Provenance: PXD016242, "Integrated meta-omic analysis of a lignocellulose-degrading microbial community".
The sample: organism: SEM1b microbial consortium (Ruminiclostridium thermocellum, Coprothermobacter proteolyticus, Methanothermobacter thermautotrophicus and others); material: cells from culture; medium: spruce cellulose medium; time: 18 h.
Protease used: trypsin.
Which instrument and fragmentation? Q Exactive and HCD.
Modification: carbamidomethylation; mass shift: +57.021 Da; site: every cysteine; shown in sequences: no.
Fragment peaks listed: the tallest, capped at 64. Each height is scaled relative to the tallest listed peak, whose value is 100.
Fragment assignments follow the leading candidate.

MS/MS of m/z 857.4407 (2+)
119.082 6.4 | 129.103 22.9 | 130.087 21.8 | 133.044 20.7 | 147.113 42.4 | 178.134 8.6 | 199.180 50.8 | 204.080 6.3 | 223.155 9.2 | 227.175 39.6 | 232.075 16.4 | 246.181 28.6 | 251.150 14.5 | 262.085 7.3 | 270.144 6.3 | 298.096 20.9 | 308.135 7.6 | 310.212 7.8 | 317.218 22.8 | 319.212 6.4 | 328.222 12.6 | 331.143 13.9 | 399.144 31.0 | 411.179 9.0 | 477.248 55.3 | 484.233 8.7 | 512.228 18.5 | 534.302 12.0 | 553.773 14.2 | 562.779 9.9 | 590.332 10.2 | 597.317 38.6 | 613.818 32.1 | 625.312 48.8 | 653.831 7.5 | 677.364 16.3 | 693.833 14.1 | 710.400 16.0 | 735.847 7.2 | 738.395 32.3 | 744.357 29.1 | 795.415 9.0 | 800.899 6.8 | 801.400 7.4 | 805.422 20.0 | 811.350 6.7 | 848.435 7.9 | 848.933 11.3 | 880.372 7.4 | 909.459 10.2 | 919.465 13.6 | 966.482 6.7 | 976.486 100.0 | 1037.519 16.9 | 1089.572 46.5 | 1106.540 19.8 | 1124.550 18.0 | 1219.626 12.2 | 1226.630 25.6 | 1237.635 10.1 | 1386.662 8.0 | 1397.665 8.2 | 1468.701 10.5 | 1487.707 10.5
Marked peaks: y1-H2O+ at 129.10; y1-NH3+ at 130.09; C(cam) immonium at 133.04; y1+ at 147.11; a2+ at 199.18; int(CA-CO) at 204.08; int(HL-CO) at 223.16; b2+ at 227.18; int(CA) at 232.08; y2+ at 246.18; int(HL) at 251.15; int(TC) at 262.09; int(CH) at 298.10; b3-H2O+ at 310.21; y3+ at 317.22; b3+ at 328.22; int(CAV) at 331.14; int(TCH) at 399.14; int(CHL) at 411.18; y4+ at 477.25; int(ITCH) at 512.23; b11-H2O++ at 553.77; b11++ at 562.78; y5+ at 590.33; a5+ at 597.32; y12++ at 613.82; b5+ at 625.31; y6+ at 677.36; y13++ at 693.83; a6+ at 710.40; y14-NH3++ at 735.85; b6+ at 738.40; y14++ at 744.36; b7+ at 795.42; y15++ at 800.90; y15++ isotope at 801.40; y8+ at 805.42; prec-H2O++ at 848.44; prec-NH3++ at 848.93; b8+ at 909.46; y9+ at 919.47; b9+ at 966.48; y10+ at 976.49; b10+ at 1037.52; y11+ at 1089.57; b11-H2O+ at 1106.54; b11+ at 1124.55; b12-H2O+ at 1219.63; y12+ at 1226.63; b12+ at 1237.64; y13+ at 1386.66; b13+ at 1397.67; b14+ at 1468.70; y14+ at 1487.71
Top candidate: LITCHLGNGASICAVK
Certainty: firm, 99%
Modified residues: only the fixed ones
Chemical formula: C72H124N22O22S2
Calculated mass: 1712.8702 Da
Mass error: -2.0 ppm
Bonds covered: 15 of 15
Observed mass: 1712.867 Da
Order not fixed by the main ion series: none